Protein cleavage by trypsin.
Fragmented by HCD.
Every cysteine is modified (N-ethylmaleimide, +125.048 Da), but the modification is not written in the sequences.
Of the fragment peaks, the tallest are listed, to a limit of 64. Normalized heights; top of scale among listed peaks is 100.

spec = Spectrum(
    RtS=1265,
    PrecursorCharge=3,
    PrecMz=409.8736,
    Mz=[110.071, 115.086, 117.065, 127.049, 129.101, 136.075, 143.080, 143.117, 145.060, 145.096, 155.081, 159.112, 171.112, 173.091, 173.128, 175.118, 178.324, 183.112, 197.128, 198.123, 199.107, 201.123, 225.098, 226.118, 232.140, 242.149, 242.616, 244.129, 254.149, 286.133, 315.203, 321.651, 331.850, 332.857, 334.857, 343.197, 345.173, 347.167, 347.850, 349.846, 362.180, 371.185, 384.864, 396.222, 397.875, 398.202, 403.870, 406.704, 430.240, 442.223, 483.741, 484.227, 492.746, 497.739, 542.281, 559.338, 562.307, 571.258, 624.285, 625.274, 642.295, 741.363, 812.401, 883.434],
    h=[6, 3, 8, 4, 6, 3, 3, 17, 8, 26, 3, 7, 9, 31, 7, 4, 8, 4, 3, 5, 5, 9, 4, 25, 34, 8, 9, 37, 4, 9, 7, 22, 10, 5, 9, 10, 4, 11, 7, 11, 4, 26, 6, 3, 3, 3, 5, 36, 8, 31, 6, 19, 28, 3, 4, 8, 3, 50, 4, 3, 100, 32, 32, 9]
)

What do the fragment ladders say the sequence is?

Converting the precursor at m/z 409.8736 (3+) to neutral mass gives 1226.599 Da.

y ions read from the C-terminal end; the starting point is water plus a proton (19.018):
y1 175.118: +156.100 = R
y2 232.140: +57.022 = G
y3 347.167: +115.027 = D
y4 484.227: +137.060 = H
y5 571.258: +87.031 = S
y6 642.295: +71.037 = A
y7 741.363: +99.068 = V
y8 812.401: +71.038 = A
y9 883.434: +71.033 = A
Beyond the last y ion, up to the whole peptide (MH+): 344.17 = an unassigned stretch

b-ion series, N-terminus onward, starting at 1.007 (a proton):
b2 145.060: +144.053 = a gap, perhaps G + S
b3 244.129: +99.069 = V
b4 345.173: +101.044 = T

These steps get as far as [144.053]VTAAVASHDGR, leaving the gaps open.

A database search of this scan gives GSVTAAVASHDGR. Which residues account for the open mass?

Gap 144.053 -> GS (144.053)
The whole peptide comes to 1226.600 Da, against 1226.599 measured.

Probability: 99%
Peak labels:
110.071 imm(H)
115.086 int. AA-CO
117.065 a2
127.049 b2-H2O
143.080 int. AA
143.117 int. AV-CO
145.060 b2
145.096 int. TA-CO
155.081 int. TA-H2O
171.112 int. AV
173.091 int. TA
173.128 int. VT-CO
175.118 y1
183.112 int. VT-H2O
201.123 int. VT
225.098 int. SH
226.118 b3-H2O
232.140 y2
242.149 int. AAV
242.616 y4++
244.129 b3
286.133 y5++
321.651 y6++
343.197 int. VTAA
345.173 b4
347.167 y3
362.180 y7-H2O++
371.185 y7++
398.202 b5-H2O
403.870 parent-H2O+++
406.704 y8++
442.223 y9++
483.741 y10-H2O++
484.227 y4
492.746 y10++
542.281 y11++
571.258 y5
624.285 y6-H2O
625.274 y6-NH3
642.295 y6
741.363 y7
812.401 y8
883.434 y9